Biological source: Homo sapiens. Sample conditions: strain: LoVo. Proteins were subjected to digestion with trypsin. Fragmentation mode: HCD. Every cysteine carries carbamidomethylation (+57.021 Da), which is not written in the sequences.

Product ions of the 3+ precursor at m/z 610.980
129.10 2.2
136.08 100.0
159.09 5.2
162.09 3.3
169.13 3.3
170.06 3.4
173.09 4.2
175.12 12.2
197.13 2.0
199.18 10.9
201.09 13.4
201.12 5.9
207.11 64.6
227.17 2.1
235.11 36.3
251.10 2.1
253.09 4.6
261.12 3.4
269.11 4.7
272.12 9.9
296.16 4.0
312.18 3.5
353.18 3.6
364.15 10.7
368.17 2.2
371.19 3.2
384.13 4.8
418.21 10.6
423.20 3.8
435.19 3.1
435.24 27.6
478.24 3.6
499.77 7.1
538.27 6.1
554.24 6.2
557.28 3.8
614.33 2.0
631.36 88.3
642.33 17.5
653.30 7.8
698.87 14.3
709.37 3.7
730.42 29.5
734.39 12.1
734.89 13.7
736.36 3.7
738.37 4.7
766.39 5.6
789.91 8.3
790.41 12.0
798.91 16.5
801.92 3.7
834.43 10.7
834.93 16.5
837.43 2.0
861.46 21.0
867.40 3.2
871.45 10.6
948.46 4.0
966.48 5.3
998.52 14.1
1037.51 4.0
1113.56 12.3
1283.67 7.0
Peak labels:
imm Y	136.08
internal VP-CO	169.13
internal AE-CO	173.09
y1	175.12
internal VP	197.13
internal AE	201.09
a2	207.11
b2	235.11
internal DH	253.09
internal PY	261.12
internal HM	269.11
internal AEA	272.12
b3	364.15
internal HMV	368.17
internal EALG	371.19
internal DHM	384.13
y3-NH3	418.21
internal GLDH	423.20
b4	435.19
y3	435.24
y8^2	499.77
y9^2	557.28
y5-NH3	614.33
y5	631.36
y11^2	642.33
y12^2	698.87
y6	730.42
y13^2	734.39
y13^2 M+1	734.89
b14-H2O^2	738.37
y14-H2O^2	789.91
y14-NH3^2	790.41
y14^2	798.91
y15^2	834.43
y15^2 M+1	834.93
y7	861.46
y8	998.52
y9	1113.56
y11	1283.67
Putative peptide: YAEALGLDHMVPVPYR - very high, 99%
PTMs: none
Formula: C84H127N21O23S
Monoisotopic mass: 1829.9134 Da
Protein match: General transcription factor II-I repeat domain-containing protein 1 (GTF2IRD1, Q9UHL9)
Residues: 363-378
Organism: Homo sapiens